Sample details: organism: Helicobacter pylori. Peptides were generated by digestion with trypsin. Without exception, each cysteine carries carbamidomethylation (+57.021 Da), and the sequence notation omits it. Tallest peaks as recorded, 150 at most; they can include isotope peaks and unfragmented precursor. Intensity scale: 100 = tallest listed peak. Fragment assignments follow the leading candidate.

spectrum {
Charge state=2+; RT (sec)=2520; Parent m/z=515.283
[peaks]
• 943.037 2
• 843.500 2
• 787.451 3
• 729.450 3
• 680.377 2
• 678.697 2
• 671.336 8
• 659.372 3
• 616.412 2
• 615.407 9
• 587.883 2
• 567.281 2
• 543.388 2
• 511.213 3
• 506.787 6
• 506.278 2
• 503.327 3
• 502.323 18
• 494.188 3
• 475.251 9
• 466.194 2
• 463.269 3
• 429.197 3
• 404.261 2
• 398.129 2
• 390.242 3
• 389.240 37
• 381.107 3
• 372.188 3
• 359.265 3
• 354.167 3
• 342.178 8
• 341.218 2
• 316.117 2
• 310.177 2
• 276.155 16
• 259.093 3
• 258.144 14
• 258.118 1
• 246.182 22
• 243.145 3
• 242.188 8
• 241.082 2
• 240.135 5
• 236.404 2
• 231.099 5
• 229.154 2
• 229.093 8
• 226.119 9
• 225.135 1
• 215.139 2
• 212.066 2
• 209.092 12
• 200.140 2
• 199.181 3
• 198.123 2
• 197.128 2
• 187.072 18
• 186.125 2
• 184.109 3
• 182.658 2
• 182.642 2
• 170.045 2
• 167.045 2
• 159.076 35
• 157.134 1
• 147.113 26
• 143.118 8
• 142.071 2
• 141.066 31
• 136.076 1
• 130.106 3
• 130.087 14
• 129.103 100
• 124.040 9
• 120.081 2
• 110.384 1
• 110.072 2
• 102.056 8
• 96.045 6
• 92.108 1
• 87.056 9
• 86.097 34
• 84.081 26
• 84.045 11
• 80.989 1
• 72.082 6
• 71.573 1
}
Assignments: {"147.113": "y1 +K", "276.155": "y2 +E", "389.240": "y3 +L", "502.323": "y4 +I", "615.407": "y5 +L", "729.450": "y6 +N", "843.500": "y7 +N", "187.072": "b2 +GE", "129.103": "y1-H2O", "130.087": "y1-NH3", "258.144": "y2-H2O", "398.129": "b4-NH3", "511.213": "b5-NH3", "159.076": "a2", "506.278": "parent-H2O++", "341.218": "internal-NLI", "342.178": "internal-NNL", "84.045": "immonium E-H2O", "84.081": "immonium K-NH3", "86.097": "immonium L/I", "87.056": "immonium N", "102.056": "immonium E", "130.106": "y1-H2O iso1", "390.242": "y3 iso1", "503.327": "y4 iso1", "616.412": "y5 iso1"}
Suggested sequence: GENNLILEK (confidence 0.99)
Modified residues: none; Share of listed intensity explained: 62%; Bond coverage: 7 of 8; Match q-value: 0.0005; Neutral mass: 1028.551 Da; Stretches of unproven order: G1-E2
Apparently also in the isolation window: NKEDAILKV (2+, m/z 515.30): b2 243.145, y2 246.182, y3 359.265, b3 372.188, y5 543.388, b6 671.336, y7 787.451